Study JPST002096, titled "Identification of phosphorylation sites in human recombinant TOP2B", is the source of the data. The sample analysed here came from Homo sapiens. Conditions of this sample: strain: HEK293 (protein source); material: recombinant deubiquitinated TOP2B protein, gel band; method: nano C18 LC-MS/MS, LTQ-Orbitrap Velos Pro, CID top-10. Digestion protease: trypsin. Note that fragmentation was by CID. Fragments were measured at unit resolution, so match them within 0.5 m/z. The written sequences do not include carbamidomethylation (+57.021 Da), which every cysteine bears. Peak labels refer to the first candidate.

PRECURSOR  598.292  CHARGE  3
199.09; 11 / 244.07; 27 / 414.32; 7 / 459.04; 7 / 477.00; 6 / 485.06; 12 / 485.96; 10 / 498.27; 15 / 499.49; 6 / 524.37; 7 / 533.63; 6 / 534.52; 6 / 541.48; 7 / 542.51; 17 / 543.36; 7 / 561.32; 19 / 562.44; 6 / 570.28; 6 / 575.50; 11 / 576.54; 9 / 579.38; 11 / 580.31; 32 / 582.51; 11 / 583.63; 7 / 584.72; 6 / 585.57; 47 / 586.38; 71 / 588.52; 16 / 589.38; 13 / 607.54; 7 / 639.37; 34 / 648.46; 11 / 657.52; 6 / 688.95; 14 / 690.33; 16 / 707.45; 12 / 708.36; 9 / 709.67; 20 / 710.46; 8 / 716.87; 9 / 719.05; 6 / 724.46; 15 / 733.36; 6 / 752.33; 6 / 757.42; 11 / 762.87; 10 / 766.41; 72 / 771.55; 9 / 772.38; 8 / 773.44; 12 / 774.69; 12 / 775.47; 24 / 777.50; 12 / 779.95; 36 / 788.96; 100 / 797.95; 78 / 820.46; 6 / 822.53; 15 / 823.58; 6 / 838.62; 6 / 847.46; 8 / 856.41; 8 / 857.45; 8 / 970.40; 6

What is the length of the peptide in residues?
A total of 17 residues.

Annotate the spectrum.
199.09  b2
244.07  y2
414.32  y4
498.27  b5
561.32  y5
562.44  y5 13C
639.37  y12-18^2
648.46  y12^2
688.95  y13-18^2
690.33  y6
719.05  b14^2
724.46  y14-18^2
733.36  y14^2
766.41  b15-18^2
775.47  b15^2
777.50  y7
788.96  y15-18^2
797.95  y15^2
847.46  y16^2

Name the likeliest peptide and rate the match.
VVEAVNSDSDSEFGIPK 0.99